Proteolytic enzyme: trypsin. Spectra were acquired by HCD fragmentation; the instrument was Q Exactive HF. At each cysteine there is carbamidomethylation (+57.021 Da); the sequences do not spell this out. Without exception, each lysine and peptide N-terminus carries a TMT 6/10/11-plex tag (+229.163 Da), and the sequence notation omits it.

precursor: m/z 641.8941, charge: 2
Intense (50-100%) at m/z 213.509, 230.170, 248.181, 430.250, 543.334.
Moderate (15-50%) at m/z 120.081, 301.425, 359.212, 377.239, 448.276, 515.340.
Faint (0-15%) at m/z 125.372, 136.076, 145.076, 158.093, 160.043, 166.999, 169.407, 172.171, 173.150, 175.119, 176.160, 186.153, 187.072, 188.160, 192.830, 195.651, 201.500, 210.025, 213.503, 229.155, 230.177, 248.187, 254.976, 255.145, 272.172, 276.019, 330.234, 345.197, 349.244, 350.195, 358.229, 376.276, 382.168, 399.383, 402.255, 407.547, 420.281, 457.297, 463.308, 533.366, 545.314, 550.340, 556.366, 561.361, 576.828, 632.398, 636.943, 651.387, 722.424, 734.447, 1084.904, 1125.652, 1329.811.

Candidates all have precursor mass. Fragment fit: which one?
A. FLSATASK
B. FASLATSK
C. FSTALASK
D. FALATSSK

D. Matched b and y ion counts: 3 for A, 4 for B, 3 for C and 9 for D.

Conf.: 0.99
Peak identities: 230.170 = whole tag, 448.276 = b2, 377.239 = b1, 120.081 = imm(F), 632.398 = b4, 651.387 = y4, 376.276 = y1, 561.361 = b3, 349.244 = a1, 420.281 = a2, 550.340 = y3, 722.424 = y5, 463.308 = y2, 533.366 = a3